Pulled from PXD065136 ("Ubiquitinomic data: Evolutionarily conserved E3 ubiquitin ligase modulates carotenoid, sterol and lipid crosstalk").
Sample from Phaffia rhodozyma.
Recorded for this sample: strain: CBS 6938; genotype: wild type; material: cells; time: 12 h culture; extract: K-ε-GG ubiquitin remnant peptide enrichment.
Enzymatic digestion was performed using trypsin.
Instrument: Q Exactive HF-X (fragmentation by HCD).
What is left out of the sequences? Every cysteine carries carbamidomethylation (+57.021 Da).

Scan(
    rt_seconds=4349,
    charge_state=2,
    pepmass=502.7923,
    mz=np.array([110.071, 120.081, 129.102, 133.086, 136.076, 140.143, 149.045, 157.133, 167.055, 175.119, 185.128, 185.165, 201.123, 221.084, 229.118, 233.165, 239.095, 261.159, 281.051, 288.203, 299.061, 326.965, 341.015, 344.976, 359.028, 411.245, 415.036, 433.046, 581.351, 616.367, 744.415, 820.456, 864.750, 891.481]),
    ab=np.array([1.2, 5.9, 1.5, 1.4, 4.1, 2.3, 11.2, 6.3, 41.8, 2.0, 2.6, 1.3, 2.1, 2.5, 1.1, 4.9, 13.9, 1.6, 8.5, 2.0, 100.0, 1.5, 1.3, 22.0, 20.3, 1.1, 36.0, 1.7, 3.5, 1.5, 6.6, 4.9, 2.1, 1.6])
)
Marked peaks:
120.081 → Imm-F
129.102 → y1-H2O
157.133 → a2
185.128 → b2
616.367 → y5
820.456 → y7
Proposed sequence: ALGFVEQLK
Posterior probability: 90%
PTMs: none | Theoretical neutral mass: 1003.5702 Da | Precursor mass error: -0.2 ppm | Matched intensity: 7% | Bond coverage: 2 of 8 | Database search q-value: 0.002 | Species: Phaffia rhodozyma | Measured neutral mass: 1003.570 Da